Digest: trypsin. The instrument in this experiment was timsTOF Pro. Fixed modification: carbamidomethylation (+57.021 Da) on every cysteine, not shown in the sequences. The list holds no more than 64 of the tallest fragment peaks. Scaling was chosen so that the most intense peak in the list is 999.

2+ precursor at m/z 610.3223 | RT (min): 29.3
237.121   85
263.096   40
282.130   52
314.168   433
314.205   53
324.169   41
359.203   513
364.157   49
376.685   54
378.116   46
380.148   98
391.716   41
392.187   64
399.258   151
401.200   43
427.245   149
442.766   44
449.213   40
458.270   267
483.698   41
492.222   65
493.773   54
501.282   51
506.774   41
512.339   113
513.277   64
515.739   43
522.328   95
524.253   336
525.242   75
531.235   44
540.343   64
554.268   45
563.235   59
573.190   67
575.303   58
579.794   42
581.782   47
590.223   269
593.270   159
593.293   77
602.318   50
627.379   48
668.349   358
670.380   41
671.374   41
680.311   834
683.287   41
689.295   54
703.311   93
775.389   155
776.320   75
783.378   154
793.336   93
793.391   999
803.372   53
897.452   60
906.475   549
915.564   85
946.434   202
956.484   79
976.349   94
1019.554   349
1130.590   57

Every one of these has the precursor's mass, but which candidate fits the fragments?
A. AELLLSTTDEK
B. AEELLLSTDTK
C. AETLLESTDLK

AELLLSTTDEK, listed as A. b and y ion matches: 9 for A, 1 for B and 1 for C.

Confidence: 99%
Peak assignments: 793.391 is y7, 680.311 is y6, 906.475 is y8, 314.168 is b3, 1019.554 is y9, 593.270 is y5, 775.389 is y7-H2O, 512.339 is a5, 522.328 is b5-H2O, 492.222 is y4, 540.343 is b5, 1130.590 is y10-H2O, 314.205 is internal-LLS, 501.282 is y9-H2O^2, 627.379 is b6